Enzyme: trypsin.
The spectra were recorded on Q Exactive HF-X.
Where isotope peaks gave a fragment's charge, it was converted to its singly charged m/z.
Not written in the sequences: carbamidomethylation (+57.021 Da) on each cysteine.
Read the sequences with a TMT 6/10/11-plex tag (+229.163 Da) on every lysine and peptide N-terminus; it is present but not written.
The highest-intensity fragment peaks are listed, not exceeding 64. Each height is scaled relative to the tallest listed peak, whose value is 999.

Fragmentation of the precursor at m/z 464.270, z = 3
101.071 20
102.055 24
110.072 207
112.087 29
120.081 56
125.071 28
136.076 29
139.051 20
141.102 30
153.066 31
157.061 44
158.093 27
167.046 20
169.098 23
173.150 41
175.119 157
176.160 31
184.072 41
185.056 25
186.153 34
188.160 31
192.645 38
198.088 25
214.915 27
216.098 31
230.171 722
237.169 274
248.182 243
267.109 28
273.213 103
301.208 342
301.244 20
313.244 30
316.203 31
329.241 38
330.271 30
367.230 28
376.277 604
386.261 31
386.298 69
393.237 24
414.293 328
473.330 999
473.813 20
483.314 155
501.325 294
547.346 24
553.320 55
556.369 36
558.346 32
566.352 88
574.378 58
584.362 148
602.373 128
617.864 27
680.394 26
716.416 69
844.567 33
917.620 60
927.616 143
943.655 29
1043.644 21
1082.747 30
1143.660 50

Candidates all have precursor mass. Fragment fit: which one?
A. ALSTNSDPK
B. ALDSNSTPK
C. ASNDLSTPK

It's A: ALSTNSDPK.

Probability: 99%
Fragment annotation:
  376.277 y1
  473.330 y2
  237.169 y2++
  301.208 b1
  414.293 b2
  501.325 b3
  602.373 b4
  716.416 b5
  483.314 b3-H2O
  584.362 b4-H2O
  273.213 a1
  386.298 a2
  574.378 a4
  198.088 internal TN-H2O
  216.098 internal TN
  230.171 cleaved tag